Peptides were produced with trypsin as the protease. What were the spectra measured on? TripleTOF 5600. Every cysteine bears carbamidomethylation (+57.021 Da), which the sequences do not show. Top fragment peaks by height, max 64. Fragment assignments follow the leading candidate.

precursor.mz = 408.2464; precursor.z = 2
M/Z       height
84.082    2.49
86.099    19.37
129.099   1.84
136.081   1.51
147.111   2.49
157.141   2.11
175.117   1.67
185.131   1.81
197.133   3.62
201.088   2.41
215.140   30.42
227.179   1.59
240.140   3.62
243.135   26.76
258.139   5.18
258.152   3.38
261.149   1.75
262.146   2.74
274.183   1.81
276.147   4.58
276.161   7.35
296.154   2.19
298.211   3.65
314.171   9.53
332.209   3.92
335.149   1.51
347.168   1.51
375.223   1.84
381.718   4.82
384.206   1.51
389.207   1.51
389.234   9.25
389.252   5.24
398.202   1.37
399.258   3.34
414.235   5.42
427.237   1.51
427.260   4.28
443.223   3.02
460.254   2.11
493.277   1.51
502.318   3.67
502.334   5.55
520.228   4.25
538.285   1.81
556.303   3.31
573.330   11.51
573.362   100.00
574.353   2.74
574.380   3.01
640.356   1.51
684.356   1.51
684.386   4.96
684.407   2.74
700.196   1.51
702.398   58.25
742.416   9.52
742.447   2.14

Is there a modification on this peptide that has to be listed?
No, none to report.

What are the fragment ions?
m/z 84.08: Imm-K-NH3
m/z 86.10: Imm-L/I
m/z 147.11: y1
m/z 201.09: EA internal
m/z 215.14: a2
m/z 243.14: b2
m/z 276.16: y2
m/z 298.21: ALL internal
m/z 314.17: b3
m/z 389.23: y3
m/z 399.26: a4
m/z 427.26: b4
m/z 502.32: y4
m/z 573.36: y5
m/z 684.39: y6-H2O
m/z 702.40: y6

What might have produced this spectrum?
LEALLEK
Probability correct: 99%
Lower-ranked matches: nothing close

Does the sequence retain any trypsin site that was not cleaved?
It has none.

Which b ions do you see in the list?
b2, b3 and b4.

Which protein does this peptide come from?
tRNA (32-2'-O)-methyltransferase regulator THADA (THADA, Q6YHU6), residues 1561 to 1567; number of other genes with the same peptide: 1.